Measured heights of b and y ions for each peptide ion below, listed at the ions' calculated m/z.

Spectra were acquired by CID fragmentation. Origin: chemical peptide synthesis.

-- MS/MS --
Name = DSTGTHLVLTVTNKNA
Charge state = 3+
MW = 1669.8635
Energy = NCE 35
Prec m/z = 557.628
mz            norm. int.    label
-----------------------------------------
791.42        100           b15^2
513.27        61            b10^2
547.28        57            y5
734.39        35            b14^2
613.32        28            b12^2
562.80        16            b11^2
446.24        15            y4
646.35        15            y6
811.39        13            b8
462.74        12            b9^2
536.82        12            y10^2
747.40        11            y7
924.48        11            b9
406.20        8             b8^2
430.75        7             y8^2
605.35        7             y11^2
670.35        7             b13^2
684.39        7             y13^2
374.20        6             y7^2
712.33        6             b7
1025.53       6             b10
323.68        5             y6^2
655.88        5             y12^2
860.48        4             y8
203.07        3             b2
599.24        3             b6
204.10        2             y2
274.15        2             y5^2
332.19        2             y3
356.67        2             b7^2
480.28        2             y9^2
778.43        2             y15^2
1124.59       2             b11
300.12        1             b6^2

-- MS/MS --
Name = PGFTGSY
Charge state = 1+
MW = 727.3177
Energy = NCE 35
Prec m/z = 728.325
mz            norm. int.    label
-----------------------------------------
547.25        100           b6
403.20        56            b4
302.15        36            b3
427.18        36            y4
460.22        35            b5
574.25        33            y5
269.11        11            y2
326.13        11            y3
631.27        9             y6

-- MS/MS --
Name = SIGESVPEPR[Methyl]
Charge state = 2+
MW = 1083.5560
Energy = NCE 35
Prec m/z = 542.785
mz            norm. int.    label
-----------------------------------------
512.28        100           y4
573.29        32            b6
884.45        24            y8
698.38        17            y6
387.19        7             b4
611.35        7             y5
286.19        6             y2
201.12        5             b2
442.73        5             y8^2
474.22        4             b5
799.38        4             b8
258.14        1             b3
415.23        1             y3
827.43        1             y7

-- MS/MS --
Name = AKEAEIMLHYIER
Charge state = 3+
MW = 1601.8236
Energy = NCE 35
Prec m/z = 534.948
mz            norm. int.    label
-----------------------------------------
702.35        100           y11^2
637.83        55            y10^2
580.31        31            y4
512.27        26            b9^2
717.37        21            y5
359.19        16            y5^2
417.25        12            y3
602.31        12            y9^2
200.14        11            b2
329.18        10            b3
830.45        10            y6
481.25        8             y7^2
529.26        7             b5
773.39        7             b7
886.47        7             b8
415.73        6             y6^2
593.80        6             b10^2
961.49        6             y7
175.12        5             y1
443.74        5             b8^2
642.35        5             b6
714.86        5             b12^2
650.34        4             b11^2
304.16        3             y2
400.22        3             b4
537.79        2             y8^2
766.40        2             y12^2
387.20        1             b7^2
1074.58       1             y8

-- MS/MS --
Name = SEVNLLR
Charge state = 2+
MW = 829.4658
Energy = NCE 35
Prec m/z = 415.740
mz            norm. int.    label
-----------------------------------------
614.40        100           y5
217.08        59            b2
515.33        40            y4
316.15        16            b3
288.20        13            y2
401.29        8             y3
175.12        6             y1
543.28        5             b5
307.70        4             y5^2
656.36        4             b6
372.22        2             y6^2
430.19        2             b4

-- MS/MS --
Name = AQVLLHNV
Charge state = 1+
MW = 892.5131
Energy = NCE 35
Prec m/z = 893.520
mz            norm. int.    label
-----------------------------------------
662.40        100           b6
776.44        86            b7
369.19        51            y3
482.27        20            y4
595.36        19            y5
694.42        15            y6
525.34        13            b5
412.26        6             b4
299.17        3             b3

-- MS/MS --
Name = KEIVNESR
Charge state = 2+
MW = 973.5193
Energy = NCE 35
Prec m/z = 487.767
mz            norm. int.    label
-----------------------------------------
846.43        100           y7
717.39        72            y6
470.30        55            b4
800.41        49            b7
262.15        47            y2
604.30        40            y5
713.38        35            b6
175.12        31            y1
505.24        28            y4
371.23        9             b3
391.19        8             y3
258.14        7             b2
400.71        4             b7^2
423.72        4             y7^2
359.20        3             y6^2
584.34        3             b5

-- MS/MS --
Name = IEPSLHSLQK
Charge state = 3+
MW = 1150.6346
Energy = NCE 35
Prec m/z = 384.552
mz            norm. int.    label
-----------------------------------------
455.26        100           y8^2
243.13        20            b2
612.35        5             y5
306.68        4             y5^2
363.22        2             y6^2
503.27        2             b9^2
519.78        2             y9^2
275.17        1             y2

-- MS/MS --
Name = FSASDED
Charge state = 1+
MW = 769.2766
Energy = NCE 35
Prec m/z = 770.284
mz            norm. int.    label
-----------------------------------------
637.25        100           b6
508.20        85            b5
536.18        56            y5
465.15        27            y4
393.18        19            b4
623.22        8             y6
378.11        6             y3
263.09        5             y2
306.14        5             b3
235.11        4             b2

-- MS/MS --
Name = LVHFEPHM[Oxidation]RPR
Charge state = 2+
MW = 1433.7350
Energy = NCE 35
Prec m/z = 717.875
mz            norm. int.    label
-----------------------------------------
626.33        100           b5
809.42        76            y6
611.80        22            y9^2
497.29        21            b4
350.22        19            b3
272.17        16            y2
469.73        9             y7^2
543.27        9             y8^2
1163.58       9             b9
428.27        7             y3
582.29        7             b9^2
661.33        6             y10^2
860.44        6             b7
938.46        6             y7
630.82        4             b10^2
1007.48       4             b8
1085.53       4             y8
575.31        3             y4
1260.63       3             b10
723.38        2             b6
405.21        1             y6^2

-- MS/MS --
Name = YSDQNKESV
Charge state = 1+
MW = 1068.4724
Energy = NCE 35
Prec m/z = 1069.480
mz            norm. int.    label
-----------------------------------------
865.37        100           b7
952.40        51            b8
736.33        24            b6
819.38        15            y7
704.36        14            y6
608.23        12            b5
462.26        11            y4
576.30        10            y5
494.19        8             b4
906.42        4             y8

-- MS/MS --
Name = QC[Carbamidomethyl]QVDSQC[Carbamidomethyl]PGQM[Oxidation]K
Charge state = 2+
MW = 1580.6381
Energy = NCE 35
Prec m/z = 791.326
mz            norm. int.    label
-----------------------------------------
576.28        100           y5
1066.43       59            y9
951.40        46            y8
736.31        43            y6
1006.37       19            b8
727.30        18            y12^2
631.25        12            b5
1165.50       12            y10
846.34        11            b7
864.37        10            y7
1293.56       10            y11
516.22        6             b4
289.10        5             b2
294.15        5             y2
647.28        5             y11^2
718.28        5             b6
479.23        4             y4
417.16        3             b3
1288.50       3             b11
1435.54       2             b12
422.21        1             y3
1103.42       1             b9
1160.45       1             b10

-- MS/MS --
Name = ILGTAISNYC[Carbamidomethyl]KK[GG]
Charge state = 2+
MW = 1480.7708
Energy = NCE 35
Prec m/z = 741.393
mz            norm. int.    label
-----------------------------------------
913.42        100           y6
684.85        77            y11^2
628.31        48            y10^2
1026.50       39            y7
826.39        26            y5
549.28        24            y3
456.28        21            b5
712.34        20            y4
1097.54       20            y8
569.37        16            b6
1255.61       14            y10
261.16        12            y1
389.25        12            y2
1221.63       11            b11
457.21        6             y6^2
599.80        6             y9^2
933.50        5             b9
385.24        4             b4
513.76        4             y7^2
656.40        4             b7
1093.53       4             b10
227.18        3             b2
611.32        3             b11^2
770.44        3             b8
1198.59       3             y9
284.20        2             b3